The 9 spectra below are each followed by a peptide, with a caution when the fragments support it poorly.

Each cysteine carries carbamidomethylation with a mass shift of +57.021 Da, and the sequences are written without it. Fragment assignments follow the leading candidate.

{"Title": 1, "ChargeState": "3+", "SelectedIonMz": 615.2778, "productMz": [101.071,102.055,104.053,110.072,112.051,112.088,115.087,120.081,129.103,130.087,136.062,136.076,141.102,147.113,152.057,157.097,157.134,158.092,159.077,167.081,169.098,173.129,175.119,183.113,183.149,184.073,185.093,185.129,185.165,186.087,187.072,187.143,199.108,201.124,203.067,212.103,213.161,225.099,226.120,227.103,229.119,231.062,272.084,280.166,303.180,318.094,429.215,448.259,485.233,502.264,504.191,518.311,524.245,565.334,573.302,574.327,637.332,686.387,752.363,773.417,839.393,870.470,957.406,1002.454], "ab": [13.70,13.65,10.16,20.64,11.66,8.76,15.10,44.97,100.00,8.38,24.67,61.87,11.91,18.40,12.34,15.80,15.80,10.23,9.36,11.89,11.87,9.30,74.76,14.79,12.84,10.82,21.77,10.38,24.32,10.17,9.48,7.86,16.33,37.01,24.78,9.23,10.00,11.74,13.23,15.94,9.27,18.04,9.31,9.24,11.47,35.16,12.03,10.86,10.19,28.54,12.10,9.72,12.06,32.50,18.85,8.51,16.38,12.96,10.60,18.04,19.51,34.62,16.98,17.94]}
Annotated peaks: 175.119 is y1 | 502.264 is y4 | 573.302 is y5 | 686.387 is y6 | 773.417 is y7 | 870.470 is y8 | 158.092 is y1-NH3 | 485.233 is y4-NH3 | 504.191 is b5-H3PO4 | 102.055 is imm E | 104.053 is imm M | 112.088 is imm R-NH3
Best match: TMS(ph)MASTIAPSIAPTER (0.50); or TMSMAST(ph)IAPSIAPTER (0.15); or T(ph)MSMASTIAPSIAPTER (0.15); or TMSMAS(ph)TIAPSIAPTER (0.10)
The peaks do not settle the modification site.
Protein: Rho guanyl nucleotide exchange factor (rgf1, Q7SHY5); Organism: Neurospora crassa; Measured neutral mass: 1842.812 Da

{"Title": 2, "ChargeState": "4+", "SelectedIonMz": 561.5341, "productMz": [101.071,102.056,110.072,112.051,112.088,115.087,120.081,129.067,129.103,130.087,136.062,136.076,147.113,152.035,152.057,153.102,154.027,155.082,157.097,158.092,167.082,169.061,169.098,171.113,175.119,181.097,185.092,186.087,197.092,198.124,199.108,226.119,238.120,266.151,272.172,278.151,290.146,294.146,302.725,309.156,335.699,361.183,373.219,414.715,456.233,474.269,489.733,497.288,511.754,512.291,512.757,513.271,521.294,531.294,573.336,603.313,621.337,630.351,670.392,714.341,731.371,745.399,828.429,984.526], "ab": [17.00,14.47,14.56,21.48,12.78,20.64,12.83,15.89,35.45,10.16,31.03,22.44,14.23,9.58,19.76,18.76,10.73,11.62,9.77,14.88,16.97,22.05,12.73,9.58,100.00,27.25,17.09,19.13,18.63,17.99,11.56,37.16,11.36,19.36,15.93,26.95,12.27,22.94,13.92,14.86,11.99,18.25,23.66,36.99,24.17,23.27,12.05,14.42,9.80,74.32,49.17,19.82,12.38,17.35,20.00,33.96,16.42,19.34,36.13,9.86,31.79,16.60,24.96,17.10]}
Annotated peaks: 175.119 is y1 | 373.219 is y3 | 573.336 is y5 | 670.392 is y6 | 335.699 is y6^2+ | 186.087 is b2 | 169.061 is b2-NH3 | 158.092 is a2 | 101.071 is imm Q | 112.088 is imm R-NH3
Best match: GQPPRSPTKT(ph)PSASTPSLPTR (0.30); or GQPPRS(ph)PTKTPSASTPSLPTR (0.30); or GQPPRSPTKTPSAST(ph)PSLPTR (0.10); or GQPPRSPTKTPS(ph)ASTPSLPTR (0.05)
The peaks do not settle the modification site.
Measured neutral mass: 2242.107 Da

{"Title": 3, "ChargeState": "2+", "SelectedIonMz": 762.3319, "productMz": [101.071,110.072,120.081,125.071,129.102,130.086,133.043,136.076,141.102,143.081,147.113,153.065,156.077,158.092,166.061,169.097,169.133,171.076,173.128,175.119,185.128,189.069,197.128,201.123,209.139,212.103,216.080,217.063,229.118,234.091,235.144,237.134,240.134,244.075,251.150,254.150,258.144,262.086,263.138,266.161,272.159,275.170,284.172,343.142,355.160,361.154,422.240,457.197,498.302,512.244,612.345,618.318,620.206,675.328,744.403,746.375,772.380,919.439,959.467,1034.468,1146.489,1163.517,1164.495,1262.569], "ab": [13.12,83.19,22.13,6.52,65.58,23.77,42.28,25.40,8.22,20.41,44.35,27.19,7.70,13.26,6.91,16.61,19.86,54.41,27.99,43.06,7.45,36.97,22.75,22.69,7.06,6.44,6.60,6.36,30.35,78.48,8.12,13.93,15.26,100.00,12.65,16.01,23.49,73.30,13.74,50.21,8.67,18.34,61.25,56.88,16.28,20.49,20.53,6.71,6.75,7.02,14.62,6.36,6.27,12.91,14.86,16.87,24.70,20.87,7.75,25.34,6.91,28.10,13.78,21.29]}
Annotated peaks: 147.113 is y1 | 284.172 is y2 | 498.302 is y4 | 612.345 is y5 | 772.380 is y6 | 919.439 is y7 | 1034.468 is y8 | 1163.517 is y9 | 1262.569 is y10 | 262.086 is b2 | 361.154 is b3 | 129.102 is y1-H2O | 130.086 is y1-NH3 | 266.161 is y2-H2O | 1146.489 is y9-NH3 | 244.075 is b2-H2O | 343.142 is b3-H2O | 133.043 is a1 | 234.091 is a2 | 173.128 is int TV-CO | 201.123 is int TV | 229.118 is int VE | 251.150 is int IH | 110.072 is imm H | 120.081 is imm F
Best match: CTVEDFCNTIHK (0.99)
Modifications: only the fixed ones; Protein: Developmentally regulated GTP-binding protein 1 (NCU00389, Q7RYS1); Organism: Neurospora crassa; Measured neutral mass: 1522.649 Da

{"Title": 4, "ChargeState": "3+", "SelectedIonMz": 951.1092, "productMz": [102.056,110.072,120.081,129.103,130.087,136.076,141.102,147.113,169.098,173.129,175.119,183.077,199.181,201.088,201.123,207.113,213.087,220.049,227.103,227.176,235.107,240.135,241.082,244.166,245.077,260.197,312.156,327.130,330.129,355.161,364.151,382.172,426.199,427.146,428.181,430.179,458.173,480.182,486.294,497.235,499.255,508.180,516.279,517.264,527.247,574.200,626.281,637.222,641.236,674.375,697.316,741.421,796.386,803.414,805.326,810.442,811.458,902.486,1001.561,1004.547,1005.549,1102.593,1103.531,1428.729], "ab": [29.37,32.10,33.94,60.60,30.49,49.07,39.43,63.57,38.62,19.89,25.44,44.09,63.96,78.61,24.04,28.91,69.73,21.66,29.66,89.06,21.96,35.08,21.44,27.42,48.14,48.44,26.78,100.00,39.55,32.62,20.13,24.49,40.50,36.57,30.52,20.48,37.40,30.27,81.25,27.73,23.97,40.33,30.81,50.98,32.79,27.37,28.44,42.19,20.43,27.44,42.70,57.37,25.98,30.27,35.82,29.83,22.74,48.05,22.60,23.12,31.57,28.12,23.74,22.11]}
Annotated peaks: 147.113 is y1 | 260.197 is y2 | 486.294 is y4 | 674.375 is y6 | 803.414 is y7 | 902.486 is y8 | 1001.561 is y9 | 1428.729 is y13 | 129.103 is y1-H2O | 130.087 is y1-NH3 | 169.098 is b2-H3PO4 | 240.135 is b3-H3PO4 | 355.161 is b4-H3PO4 | 426.199 is b5-H3PO4 | 497.235 is b6-H3PO4 | 626.281 is b7-H3PO4 | 697.316 is b8-H3PO4 | 796.386 is b9-H3PO4 | 428.181 is int PDSQ | 527.247 is int PDSQV | 102.056 is imm E
Best match: S(ph)VADAAEAVETVAEPDSQVVESTPELK (0.99)
Modifications: phosphorylation on S1; Protein: Uncharacterized protein (NCU01283, V5IMD1); Organism: Neurospora crassa; Measured neutral mass: 2850.306 Da

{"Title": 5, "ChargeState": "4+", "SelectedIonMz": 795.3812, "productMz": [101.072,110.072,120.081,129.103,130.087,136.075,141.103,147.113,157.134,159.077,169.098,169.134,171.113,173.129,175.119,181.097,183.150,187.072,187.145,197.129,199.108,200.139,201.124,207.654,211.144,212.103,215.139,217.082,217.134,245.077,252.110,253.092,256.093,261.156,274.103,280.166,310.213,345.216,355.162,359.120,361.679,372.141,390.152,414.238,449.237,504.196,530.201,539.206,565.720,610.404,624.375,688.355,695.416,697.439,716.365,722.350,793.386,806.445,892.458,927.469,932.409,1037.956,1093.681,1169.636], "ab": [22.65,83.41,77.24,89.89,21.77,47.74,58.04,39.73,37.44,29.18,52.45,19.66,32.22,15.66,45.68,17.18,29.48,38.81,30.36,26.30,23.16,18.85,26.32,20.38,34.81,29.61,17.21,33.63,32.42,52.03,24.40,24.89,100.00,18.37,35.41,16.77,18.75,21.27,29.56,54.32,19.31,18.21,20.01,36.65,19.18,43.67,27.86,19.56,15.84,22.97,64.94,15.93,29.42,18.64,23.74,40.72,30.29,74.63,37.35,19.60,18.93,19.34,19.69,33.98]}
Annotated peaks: 147.113 is y1 | 345.216 is y3 | 722.350 is y6 | 361.679 is y6^2+ | 793.386 is y7 | 892.458 is y8 | 253.092 is b2 | 390.152 is b3 | 504.196 is b4 | 539.206 is b9^2+ | 932.409 is b16^2+ | 1037.956 is b18^2+ | 129.103 is y1-H2O | 130.087 is y1-NH3 | 414.238 is y4-H3PO4 | 624.375 is y6-H3PO4 | 695.416 is y7-H3PO4 | 372.141 is b3-H2O | 530.201 is b9-H2O^2+ | 565.720 is b10-H2O^2+ | 716.365 is int PIKFDD | 110.072 is imm H | 120.081 is imm F
Best match: DHHNPMEDTAPIKFDDPNLVVAPLS(ph)PTK (0.90)
Modifications: phosphorylation on S25; Protein: Extragenic suppressor of kinetochore protein 1 (NCU15835, V5IMC7); Organism: Neurospora crassa; Measured neutral mass: 3177.496 Da

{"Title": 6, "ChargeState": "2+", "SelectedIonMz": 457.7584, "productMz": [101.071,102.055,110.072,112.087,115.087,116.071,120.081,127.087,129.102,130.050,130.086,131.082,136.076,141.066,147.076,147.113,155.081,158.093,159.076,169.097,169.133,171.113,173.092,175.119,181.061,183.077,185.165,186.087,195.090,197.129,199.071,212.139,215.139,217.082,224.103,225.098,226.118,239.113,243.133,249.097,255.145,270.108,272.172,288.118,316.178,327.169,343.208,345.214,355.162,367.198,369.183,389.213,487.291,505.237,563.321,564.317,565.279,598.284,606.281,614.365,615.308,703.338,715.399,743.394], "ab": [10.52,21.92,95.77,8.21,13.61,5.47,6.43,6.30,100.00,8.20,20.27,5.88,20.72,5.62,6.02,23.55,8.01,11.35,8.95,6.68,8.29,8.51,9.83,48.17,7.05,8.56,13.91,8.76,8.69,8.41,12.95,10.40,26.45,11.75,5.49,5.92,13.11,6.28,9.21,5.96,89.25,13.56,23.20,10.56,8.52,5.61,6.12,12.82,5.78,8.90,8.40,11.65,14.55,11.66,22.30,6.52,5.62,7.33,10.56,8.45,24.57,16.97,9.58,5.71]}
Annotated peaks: 147.113 is y1 | 367.198 is y3 | 563.321 is y5 | 215.139 is b2 | 129.102 is y1-H2O | 130.086 is y1-NH3 | 197.129 is b2-H2O | 110.072 is imm H | 136.076 is imm Y
Best match: LTHPVGYK (0.85)
Modifications: none; Protein: choline-phosphate cytidylyltransferase (NCU03880, Q7RXH0); Organism: Neurospora crassa; Measured neutral mass: 913.502 Da

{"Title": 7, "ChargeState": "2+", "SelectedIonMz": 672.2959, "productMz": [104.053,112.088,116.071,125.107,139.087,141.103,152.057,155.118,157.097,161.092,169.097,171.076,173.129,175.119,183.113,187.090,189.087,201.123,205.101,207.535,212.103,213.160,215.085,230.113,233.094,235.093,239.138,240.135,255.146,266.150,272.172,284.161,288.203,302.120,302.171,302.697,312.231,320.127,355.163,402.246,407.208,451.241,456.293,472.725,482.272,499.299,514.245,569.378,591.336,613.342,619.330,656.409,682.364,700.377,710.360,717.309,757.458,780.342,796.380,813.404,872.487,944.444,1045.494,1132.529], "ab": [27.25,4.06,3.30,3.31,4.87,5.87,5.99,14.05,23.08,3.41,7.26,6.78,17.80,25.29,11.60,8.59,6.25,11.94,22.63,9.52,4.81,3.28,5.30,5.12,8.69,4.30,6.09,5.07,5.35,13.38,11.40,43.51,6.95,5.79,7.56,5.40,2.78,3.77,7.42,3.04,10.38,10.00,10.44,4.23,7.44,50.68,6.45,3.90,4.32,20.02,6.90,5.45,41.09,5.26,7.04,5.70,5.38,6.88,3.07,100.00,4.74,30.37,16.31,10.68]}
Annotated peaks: 175.119 is y1 | 288.203 is y2 | 402.246 is y3 | 499.299 is y4 | 613.342 is y5 | 780.342 is y6 | 201.123 is b2 | 302.171 is b3 | 482.272 is y4-NH3 | 682.364 is y6-H3PO4 | 813.404 is y7-H3PO4 | 407.208 is y7-H3PO4^2+ | 944.444 is y8-H3PO4 | 472.725 is y8-H3PO4^2+ | 1045.494 is y9-H3PO4 | 1132.529 is y10-H3PO4 | 183.113 is b2-H2O | 284.161 is b3-H2O | 173.129 is a2 | 161.092 is int ST-CO | 171.076 is int ST-H2O | 189.087 is int ST | 205.101 is int TM-CO | 212.103 is int NP | 215.085 is int TM-H2O | 233.094 is int TM | 320.127 is int STM | 104.053 is imm M | 112.088 is imm R-NH3
Best match: LSTMMS(ph)NPNLR (0.99)
Modifications: phosphorylation on S6; Protein: Uncharacterized protein (NCU09370, V5IQW5); Organism: Neurospora crassa; Measured neutral mass: 1342.577 Da

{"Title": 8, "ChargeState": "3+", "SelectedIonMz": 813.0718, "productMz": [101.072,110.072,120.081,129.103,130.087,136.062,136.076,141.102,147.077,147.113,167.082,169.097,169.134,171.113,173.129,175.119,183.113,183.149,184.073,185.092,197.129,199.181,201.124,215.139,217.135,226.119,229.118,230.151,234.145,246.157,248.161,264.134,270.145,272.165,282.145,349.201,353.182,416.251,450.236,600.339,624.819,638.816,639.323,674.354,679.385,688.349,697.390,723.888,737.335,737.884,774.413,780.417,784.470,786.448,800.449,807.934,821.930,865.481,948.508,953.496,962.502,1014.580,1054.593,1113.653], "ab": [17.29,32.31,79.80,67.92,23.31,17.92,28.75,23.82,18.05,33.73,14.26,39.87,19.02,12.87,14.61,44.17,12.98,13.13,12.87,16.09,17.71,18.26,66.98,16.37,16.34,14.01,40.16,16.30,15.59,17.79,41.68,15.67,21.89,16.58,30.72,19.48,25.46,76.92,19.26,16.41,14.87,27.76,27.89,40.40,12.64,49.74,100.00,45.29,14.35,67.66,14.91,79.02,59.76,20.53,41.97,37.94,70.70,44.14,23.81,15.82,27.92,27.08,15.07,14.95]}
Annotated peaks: 147.113 is y1 | 248.161 is y2 | 416.251 is y4 | 600.339 is y6 | 697.390 is y7 | 349.201 is y7^2+ | 865.481 is y9 | 737.335 is b14^2+ | 129.103 is y1-H2O | 130.087 is y1-NH3 | 230.151 is y2-H2O | 679.385 is y7-H2O | 638.816 is b13-H3PO4^2+ | 688.349 is b14-H3PO4^2+ | 737.884 is b15-H3PO4^2+ | 821.930 is b17-H3PO4^2+ | 962.502 is b20-H3PO4^2+ | 101.072 is a2 | 780.417 is precursor-H3PO4^3+ | 226.119 is int PAG | 264.134 is int PPS-H2O | 270.145 is int PAT | 282.145 is int PPS | 353.182 is int APPS | 450.236 is int PAPPS | 639.323 is b13-H3PO4^2+ iso1
Best match: AGSRERPS(ph)PPAGMVVPAPPSPATK (0.75); or AGS(ph)RERPSPPAGMVVPAPPSPATK (0.15)
The peaks do not settle the modification site.
Protein: Uncharacterized protein (NCU02972, Q1K949); Organism: Neurospora crassa; Measured neutral mass: 2436.194 Da

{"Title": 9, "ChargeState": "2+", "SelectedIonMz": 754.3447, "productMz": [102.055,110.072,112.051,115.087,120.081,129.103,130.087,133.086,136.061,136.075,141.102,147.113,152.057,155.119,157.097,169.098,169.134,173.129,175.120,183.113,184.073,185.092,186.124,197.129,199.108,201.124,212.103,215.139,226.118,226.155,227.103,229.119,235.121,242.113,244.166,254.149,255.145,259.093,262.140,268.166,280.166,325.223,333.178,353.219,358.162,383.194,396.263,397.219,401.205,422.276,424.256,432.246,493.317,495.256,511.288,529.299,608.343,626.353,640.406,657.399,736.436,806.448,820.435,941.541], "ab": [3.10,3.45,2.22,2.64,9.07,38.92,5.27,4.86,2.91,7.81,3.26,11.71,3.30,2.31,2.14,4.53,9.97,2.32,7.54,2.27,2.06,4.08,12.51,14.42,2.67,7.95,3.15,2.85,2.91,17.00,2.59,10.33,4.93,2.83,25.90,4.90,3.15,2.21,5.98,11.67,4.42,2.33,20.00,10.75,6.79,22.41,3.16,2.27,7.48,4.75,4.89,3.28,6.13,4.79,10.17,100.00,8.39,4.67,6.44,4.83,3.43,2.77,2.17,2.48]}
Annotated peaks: 147.113 is y1 | 244.166 is y2 | 529.299 is y5 | 186.124 is b2 | 129.103 is y1-H2O | 130.087 is y1-NH3 | 226.155 is y2-H2O | 396.263 is y4-H2O | 511.288 is y5-H2O | 169.098 is b2-NH3 | 255.145 is b3-H2O | 397.219 is b5-H2O | 268.166 is int GIP | 383.194 is int DGIP | 120.081 is imm F | 136.075 is imm Y
Best match: GKSAASFYS(ph)DGIPK (0.55); or GKSAAS(ph)FYSDGIPK (0.20); or GKS(ph)AASFYSDGIPK (0.15)
The peaks do not settle the modification site.
Protein: Leucine-rich repeat-containing protein 40 (NCU05545, Q7S718); Organism: Neurospora crassa; Measured neutral mass: 1506.675 Da

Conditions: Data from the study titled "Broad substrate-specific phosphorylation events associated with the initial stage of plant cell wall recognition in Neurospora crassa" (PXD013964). Species sampled: Neurospora crassa. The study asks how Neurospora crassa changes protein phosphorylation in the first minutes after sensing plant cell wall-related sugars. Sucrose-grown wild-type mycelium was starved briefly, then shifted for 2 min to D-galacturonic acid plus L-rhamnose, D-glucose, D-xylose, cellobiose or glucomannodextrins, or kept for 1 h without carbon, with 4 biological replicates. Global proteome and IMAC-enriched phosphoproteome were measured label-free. Proteolytic enzyme: trypsin. Mass spectrometer: Q Exactive.